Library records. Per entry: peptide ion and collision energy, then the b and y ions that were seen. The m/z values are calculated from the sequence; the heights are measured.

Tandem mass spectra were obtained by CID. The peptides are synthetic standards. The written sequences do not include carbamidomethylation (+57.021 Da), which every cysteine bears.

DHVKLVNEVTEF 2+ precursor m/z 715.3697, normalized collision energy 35
- 253.093	80 "b2"
- 295.129	40 "y2"
- 352.162	110 "b3"
- 396.177	110 "y3"
- 468.251	40 "b8²⁺"
- 480.257	40 "b4"
- 495.245	70 "y4"
- 517.785	130 "b9²⁺"
- 539.793	30 "y9²⁺"
- 568.309	210 "b10²⁺"
- 589.327	30 "y10²⁺"
- 593.341	70 "b5"
- 624.288	779 "y5"
- 632.830	999 "b11²⁺"
- 657.856	210 "y11²⁺"
- 692.409	390 "b6"
- 738.330	80 "y6"
- 806.452	80 "b7"
- 837.399	30 "y7"
- 935.495	140 "b8"
- 950.483	40 "y8"
- 1034.563	470 "b9"
- 1078.578	110 "y9"
- 1135.611	230 "b10"
- 1177.646	90 "y10"
- 1264.653	20 "b11"

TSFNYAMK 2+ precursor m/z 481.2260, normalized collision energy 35
- 147.113	20 "y1"
- 189.087	230 "b2"
- 278.153	60 "y2"
- 349.190	60 "y3"
- 387.186	90 "y6²⁺"
- 430.702	30 "y7²⁺"
- 450.198	420 "b4"
- 512.254	50 "y4"
- 613.262	20 "b5"
- 626.297	200 "y5"
- 684.299	20 "b6"
- 773.365	999 "y6"
- 815.339	30 "b7"
- 860.397	70 "y7"

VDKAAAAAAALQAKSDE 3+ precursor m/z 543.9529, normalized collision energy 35
- 263.087	100 "y2"
- 339.159	50 "y6²⁺"
- 343.198	50 "b3"
- 350.119	250 "y3"
- 385.214	300 "b9²⁺"
- 395.701	250 "y7²⁺"
- 420.732	749 "b10²⁺"
- 431.219	150 "y8²⁺"
- 466.738	50 "y9²⁺"
- 477.274	999 "b11²⁺"
- 478.214	599 "y4"
- 485.272	250 "b5"
- 537.775	100 "y11²⁺"
- 549.251	150 "y5"
- 556.309	100 "b6"
- 576.822	300 "b13²⁺"
- 627.346	150 "b7"
- 640.870	899 "b14²⁺"
- 677.310	949 "y6"
- 684.386	450 "b15²⁺"
- 698.383	200 "b8"
- 708.378	50 "y15²⁺"
- 741.899	999 "b16²⁺"
- 769.420	250 "b9"
- 790.394	350 "y7"
- 840.457	400 "b10"
- 861.431	100 "y8"
- 953.541	50 "b11"

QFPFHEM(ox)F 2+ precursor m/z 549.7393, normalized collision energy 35
- 166.086	190 "y1"
- 276.134	140 "b2"
- 313.122	120 "y2"
- 329.161	70 "b5²⁺"
- 373.187	20 "b3"
- 393.682	30 "b6²⁺"
- 412.176	999 "y6²⁺"
- 442.164	50 "y3"
- 467.200	539 "b7²⁺"
- 520.255	50 "b4"
- 579.223	70 "y4"
- 657.314	10 "b5"
- 726.292	40 "y5"
- 786.357	50 "b6"
- 823.344	460 "y6"
- 933.392	90 "b7"
- 970.413	50 "y7"